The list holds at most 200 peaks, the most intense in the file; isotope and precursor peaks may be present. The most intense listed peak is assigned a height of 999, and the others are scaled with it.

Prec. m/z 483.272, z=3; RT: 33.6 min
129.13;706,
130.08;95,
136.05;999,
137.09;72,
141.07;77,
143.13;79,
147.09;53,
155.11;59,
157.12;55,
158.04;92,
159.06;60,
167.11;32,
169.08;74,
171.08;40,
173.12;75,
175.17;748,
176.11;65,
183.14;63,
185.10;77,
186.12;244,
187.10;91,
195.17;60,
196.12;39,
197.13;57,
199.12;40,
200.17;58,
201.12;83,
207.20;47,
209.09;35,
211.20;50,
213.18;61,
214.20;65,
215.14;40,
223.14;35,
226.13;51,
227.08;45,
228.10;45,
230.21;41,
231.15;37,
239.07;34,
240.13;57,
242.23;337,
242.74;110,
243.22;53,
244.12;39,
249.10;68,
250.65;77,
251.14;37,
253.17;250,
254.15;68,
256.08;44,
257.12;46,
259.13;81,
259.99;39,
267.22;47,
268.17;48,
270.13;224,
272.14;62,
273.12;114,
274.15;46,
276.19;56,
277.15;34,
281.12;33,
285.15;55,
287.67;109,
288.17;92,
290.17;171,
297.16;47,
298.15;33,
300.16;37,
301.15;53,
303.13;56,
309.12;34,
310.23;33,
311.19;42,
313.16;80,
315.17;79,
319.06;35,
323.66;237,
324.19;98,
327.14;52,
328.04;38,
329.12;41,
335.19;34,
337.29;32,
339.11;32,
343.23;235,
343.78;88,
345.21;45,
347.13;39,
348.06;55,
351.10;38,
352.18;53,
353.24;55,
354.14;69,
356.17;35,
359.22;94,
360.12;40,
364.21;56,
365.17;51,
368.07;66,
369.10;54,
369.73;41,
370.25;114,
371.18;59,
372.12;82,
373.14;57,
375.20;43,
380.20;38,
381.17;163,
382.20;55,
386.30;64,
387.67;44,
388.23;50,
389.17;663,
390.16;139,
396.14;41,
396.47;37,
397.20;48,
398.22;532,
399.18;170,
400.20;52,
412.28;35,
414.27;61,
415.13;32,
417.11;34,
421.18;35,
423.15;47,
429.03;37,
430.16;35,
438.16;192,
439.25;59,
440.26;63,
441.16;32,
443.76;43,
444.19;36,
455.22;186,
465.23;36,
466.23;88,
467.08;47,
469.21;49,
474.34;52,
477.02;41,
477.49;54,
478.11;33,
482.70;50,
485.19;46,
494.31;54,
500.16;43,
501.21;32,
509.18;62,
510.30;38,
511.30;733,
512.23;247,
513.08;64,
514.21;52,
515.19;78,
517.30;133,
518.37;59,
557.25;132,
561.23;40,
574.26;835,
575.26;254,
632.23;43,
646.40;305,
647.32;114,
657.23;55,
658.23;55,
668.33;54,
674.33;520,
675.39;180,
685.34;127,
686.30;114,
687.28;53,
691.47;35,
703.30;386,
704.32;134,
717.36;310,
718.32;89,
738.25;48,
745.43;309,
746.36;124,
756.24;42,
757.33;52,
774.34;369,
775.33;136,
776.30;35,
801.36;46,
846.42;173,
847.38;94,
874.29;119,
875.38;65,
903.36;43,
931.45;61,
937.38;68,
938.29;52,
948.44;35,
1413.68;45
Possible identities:
- IRQLYAEGKVDR (0.99)
Mods: none; Formula: C63H106N20O19; Backbone bonds with an ion: 10 of 11; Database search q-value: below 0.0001; Organism: Escherichia coli; Precursor neutral mass: 1446.794 Da
Assigned peaks: 136.05 -> immonium Y, 158.04 -> y1-17, 175.17 -> y1, 242.23 -> a2, 253.17 -> b2-17, 259.13 -> y4^2+ or y7^3+, 270.13 -> b2, 273.12 -> y2-17, 287.67 -> y5^2+, 290.17 -> y2, 343.23 -> y6-18^2+, 370.25 -> a3, 372.12 -> y3-17, 381.17 -> b3-17, 382.20 -> b3-17 iso1, 389.17 -> y3, 390.16 -> y3 iso1, 398.22 -> b3, 399.18 -> b3 iso1, 438.16 -> b7^2+, 466.23 -> b8^2+, 511.30 -> b4, 512.23 -> b4 iso1, 517.30 -> y4, 518.37 -> y4 iso1, 557.25 -> y5-17, 574.26 -> y5, 575.26 -> y5 iso1, 646.40 -> a5, 674.33 -> b5, 675.39 -> b5 iso1, 685.34 -> y6-18, 703.30 -> y6, 704.32 -> y6 iso1, 745.43 -> b6, 746.36 -> b6 iso1, 774.34 -> y7, 775.33 -> y7 iso1, 874.29 -> b7, 875.38 -> b7 iso1, 931.45 -> b8, 937.38 -> y8, 938.29 -> y8 iso1

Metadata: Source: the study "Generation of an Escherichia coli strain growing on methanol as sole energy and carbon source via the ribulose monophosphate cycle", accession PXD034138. The analysed material came from Escherichia coli. Digestion enzyme: trypsin. Source instrument: Orbitrap Fusion Lumos. Expect fragment mass errors of up to 0.5 m/z.